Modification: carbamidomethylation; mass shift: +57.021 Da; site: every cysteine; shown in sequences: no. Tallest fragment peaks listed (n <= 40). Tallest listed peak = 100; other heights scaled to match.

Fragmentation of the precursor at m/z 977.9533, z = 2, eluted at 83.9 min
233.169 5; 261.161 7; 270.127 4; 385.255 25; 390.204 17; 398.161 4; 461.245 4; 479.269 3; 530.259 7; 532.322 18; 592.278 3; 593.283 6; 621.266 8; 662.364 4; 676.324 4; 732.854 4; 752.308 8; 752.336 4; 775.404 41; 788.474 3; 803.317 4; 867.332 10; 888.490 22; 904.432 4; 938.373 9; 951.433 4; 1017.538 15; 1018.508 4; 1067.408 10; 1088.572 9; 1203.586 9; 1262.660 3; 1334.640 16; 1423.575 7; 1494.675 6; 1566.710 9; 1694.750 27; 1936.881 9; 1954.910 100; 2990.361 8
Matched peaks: 385.255 (y3 +PLR) | 532.322 (y4 +F) | 775.404 (y6 +NE) | 888.490 (y7 +L) | 1017.538 (y8 +E) | 1088.572 (y9 +A) | 1203.586 (y10 +D) | 1334.640 (y11 +M) | 1494.675 (y12 +C) | 1694.750 (y14 +EA) | 904.432 (y15^2 +I) | 261.161 (b2 +FI) | 390.204 (b3 +E) | 461.245 (b4 +A) | 621.266 (b5 +C) | 752.308 (b6 +M) | 867.332 (b7 +D) | 938.373 (b8 +A) | 1067.408 (b9 +E) | 1423.575 (b12 +LNE) | 233.169 (a2) | 1954.910 (precursor)
Rank 1: FIEACMDAELNEFPLR
Est. probability: 0.99
Mods: only the fixed ones
Formula: C86H131N21O27S2
Intensity explained: 81%
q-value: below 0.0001
Measured neutral mass: 1953.892 Da

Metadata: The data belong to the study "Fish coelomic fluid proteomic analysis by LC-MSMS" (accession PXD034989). Proteins were proteolysed with trypsin. Which instrument? timsTOF Pro.